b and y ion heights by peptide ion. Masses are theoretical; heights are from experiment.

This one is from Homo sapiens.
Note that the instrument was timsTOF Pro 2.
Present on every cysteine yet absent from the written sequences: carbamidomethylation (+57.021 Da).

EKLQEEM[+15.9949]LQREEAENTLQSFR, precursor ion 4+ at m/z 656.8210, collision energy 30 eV
371.229:172 b3|409.219:105 y3|499.287:95 b4|537.278:999 y4|573.279:55 b9 2+
628.330:35 b5|650.362:120 y5|740.363:65 y12 2+|780.372:122 b12 2+|815.891:132 b13 2+
865.453:57 y7|880.412:95 b14 2+|904.408:125 b7|937.433:65 b15 2+|987.957:125 b16 2+
1630.774:25 b13

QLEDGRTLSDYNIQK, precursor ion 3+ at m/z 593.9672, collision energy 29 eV
388.255:362 y3|502.298:118 y4|647.841:930 y11 2+|665.362:382 y5|705.355:431 y12 2+
769.876:999 y13 2+|780.389:676 y6|826.418:284 y14 2+|867.421:108 y7|980.505:235 y8
1081.552:137 y9

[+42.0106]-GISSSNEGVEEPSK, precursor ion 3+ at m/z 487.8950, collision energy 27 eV
460.240:999 y4|538.249:500 y10 2+|588.262:304 b6|625.281:431 y12 2+|1002.437:98 b10

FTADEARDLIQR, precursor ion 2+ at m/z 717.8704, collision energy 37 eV
529.346:999 y4|644.373:266 y5|906.395:843 b8|1000.553:222 y8|1019.479:533 b9
1132.563:955 b10|1260.622:866 b11

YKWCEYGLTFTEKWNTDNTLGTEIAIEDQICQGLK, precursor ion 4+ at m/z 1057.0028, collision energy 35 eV
317.218:494 y3|445.277:379 y4|478.245:517 b3|481.242:551 y8 2+|545.763:126 y9 2+
602.306:482 y10 2+|605.308:999 y5|637.824:379 y11 2+|694.366:126 y12 2+|718.392:264 y6
758.887:597 y13 2+|846.450:253 y7|930.381:321 b6|961.477:539 y8|1003.959:276 b15 2+
1090.520:264 y9|1100.487:276 b8|1203.604:138 y10|1219.542:402 b19 2+|1274.641:356 y11
1276.084:356 b20 2+|1304.594:253 b21 2+|1355.118:115 b22 2+|1419.639:264 b23 2+|1449.651:138 b11
1476.182:321 b24 2+|1511.700:632 b25 2+|1512.735:344 y26 2+|1568.242:241 b26 2+

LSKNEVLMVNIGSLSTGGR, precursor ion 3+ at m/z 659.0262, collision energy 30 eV
289.162:153 y3|329.218:329 b3|390.210:999 y4|443.261:364 b4|458.252:505 b8 2+
477.242:858 y5|481.257:623 y10 2+|564.808:329 b10 2+|572.304:540 b5|590.326:764 y6
621.350:646 b11 2+|649.860:235 b12 2+|671.372:505 b6|677.358:729 y7|734.379:858 y8
784.456:153 b7|847.463:564 y9|915.497:411 b8|1014.565:282 b9|1060.575:141 y11
1128.608:694 b10|1191.615:129 y12

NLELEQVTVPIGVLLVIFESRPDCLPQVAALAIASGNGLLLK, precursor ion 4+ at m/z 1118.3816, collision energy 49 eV
357.177:400 b3|470.261:381 b4|486.365:944 y4|599.304:490 b5|714.451:182 y7
727.362:182 b6|801.483:999 y8|826.430:182 b7|1026.547:200 b9|1247.178:400 y24 2+

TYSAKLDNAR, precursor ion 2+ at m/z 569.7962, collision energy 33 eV
265.118:248 b2|352.150:145 b3|360.199:288 y3|423.187:27 b4|475.226:458 y4
588.310:999 y5|664.366:30 b6|716.405:506 y6|779.393:27 b7|787.442:339 y7
874.474:617 y8|1037.537:35 y9

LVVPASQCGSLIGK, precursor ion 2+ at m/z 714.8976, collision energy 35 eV
213.160:596 b2|312.228:780 b3|409.281:210 b4|517.334:272 y5|567.350:202 b6
574.356:88 y6|695.409:701 b7|734.387:727 y7|862.445:175 y8|912.461:105 b9
949.477:368 y9|1020.514:333 y10|1112.577:386 b11|1117.567:999 y11|1216.635:333 y12